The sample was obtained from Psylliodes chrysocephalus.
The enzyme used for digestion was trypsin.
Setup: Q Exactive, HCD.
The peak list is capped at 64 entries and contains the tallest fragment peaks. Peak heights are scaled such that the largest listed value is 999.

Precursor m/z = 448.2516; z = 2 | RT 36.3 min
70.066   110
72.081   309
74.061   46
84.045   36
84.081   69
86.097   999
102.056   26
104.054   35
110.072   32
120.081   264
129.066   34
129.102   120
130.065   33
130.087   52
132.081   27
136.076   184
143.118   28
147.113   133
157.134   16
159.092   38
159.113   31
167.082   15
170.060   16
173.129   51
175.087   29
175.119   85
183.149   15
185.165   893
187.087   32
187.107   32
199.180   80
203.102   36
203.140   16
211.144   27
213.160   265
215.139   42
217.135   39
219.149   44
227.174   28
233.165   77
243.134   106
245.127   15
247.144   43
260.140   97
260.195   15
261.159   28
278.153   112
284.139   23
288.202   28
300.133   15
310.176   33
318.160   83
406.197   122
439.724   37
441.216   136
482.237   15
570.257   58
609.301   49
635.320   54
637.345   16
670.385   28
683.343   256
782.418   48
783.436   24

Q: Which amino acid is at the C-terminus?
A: Lysine, symbol K.

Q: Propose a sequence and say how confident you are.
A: LVLEYMK (near certain, 99%)

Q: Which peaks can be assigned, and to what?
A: [(72.08, "V immonium"), (84.05, "E-H2O immonium"), (84.08, "K-NH3 immonium"), (86.10, "L/I immonium"), (102.06, "E immonium"), (104.05, "M immonium"), (129.10, "y1-H2O"), (130.09, "y1-NH3"), (136.08, "Y immonium"), (147.11, "y1"), (185.17, "a2"), (213.16, "b2"), (215.14, "internal-LE-CO"), (243.13, "internal-LE"), (278.15, "y2"), (406.20, "internal-LEY"), (441.22, "y3"), (570.26, "y4"), (683.34, "y5"), (782.42, "y6")]

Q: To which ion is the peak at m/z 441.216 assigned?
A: It is y3 at m/z 441.216: the last 3 residues (YMK), charge 1+.

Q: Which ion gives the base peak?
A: The m/z 86.097 peak is L/I immonium, meaning the immonium ion of leucine or isoleucine.

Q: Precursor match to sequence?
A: Theoretical m/z = 448.2515, thus error = +0.2 ppm.

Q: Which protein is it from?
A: COP9 signalosome complex subunit 6 (PSYICH_LOCUS5556, A0A9P0CQU5), residues 243 to 249.